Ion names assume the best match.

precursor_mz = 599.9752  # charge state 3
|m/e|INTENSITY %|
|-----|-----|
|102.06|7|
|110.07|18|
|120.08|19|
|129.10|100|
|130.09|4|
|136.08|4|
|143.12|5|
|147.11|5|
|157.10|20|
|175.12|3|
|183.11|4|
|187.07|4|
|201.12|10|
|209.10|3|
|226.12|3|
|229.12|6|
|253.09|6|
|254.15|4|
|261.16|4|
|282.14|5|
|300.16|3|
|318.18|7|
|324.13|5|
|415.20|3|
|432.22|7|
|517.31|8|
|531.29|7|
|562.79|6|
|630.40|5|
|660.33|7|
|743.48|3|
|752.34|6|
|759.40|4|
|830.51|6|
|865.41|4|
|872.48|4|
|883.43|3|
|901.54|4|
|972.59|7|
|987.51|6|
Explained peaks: imm. E at 102.06, imm. H at 110.07, imm. F at 120.08, a2 at 129.10, y1-NH3 at 130.09, y1 at 147.11, b2 at 157.10, internal EG at 187.07, internal VE-CO at 201.12, internal AH at 209.10, internal VE at 229.12, internal HD at 253.09, y2 at 261.16, internal EGL-H2O at 282.14, internal EGL at 300.16, y3 at 318.18, internal AHD at 324.13, y4-NH3 at 415.20, y4 at 432.22, y5 at 531.29, y10++ at 562.79, y6 at 660.33, y7 at 759.40, y8 at 872.48, y9 at 987.51
Match: GVEGLFAHDLVEVNGNK
Probability correct: 99%
Alternative assignments: none
Molecular formula: C79H124N22O26 | Precursor error: -1.1 ppm | Share of listed intensity explained: 79% | Backbone bonds with an ion: 11 of 16 | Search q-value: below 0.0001 | Source protein: Uncharacterized protein (NCU07112, Q7S663) | Residues: 266-282 | Precursor neutral mass: 1796.904 Da

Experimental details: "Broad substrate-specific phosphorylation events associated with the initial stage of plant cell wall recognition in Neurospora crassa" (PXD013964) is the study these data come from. Species sampled: Neurospora crassa. Mycelia lysed, reduced, alkylated, trypsin digested, C18 desalted; 200 µg peptides enriched for phosphopeptides by Fe3+-NTA IMAC; label-free LC-MS/MS on Q Exactive (HF) for global and phospho-proteome. Experimental condition: strain: FGSC 2489; genotype: wild type; medium: Vogel's salts, pre-grown on 2% sucrose; treatment: cellobiose; dose: 0.5%; time: 2 minute. Protease used: trypsin.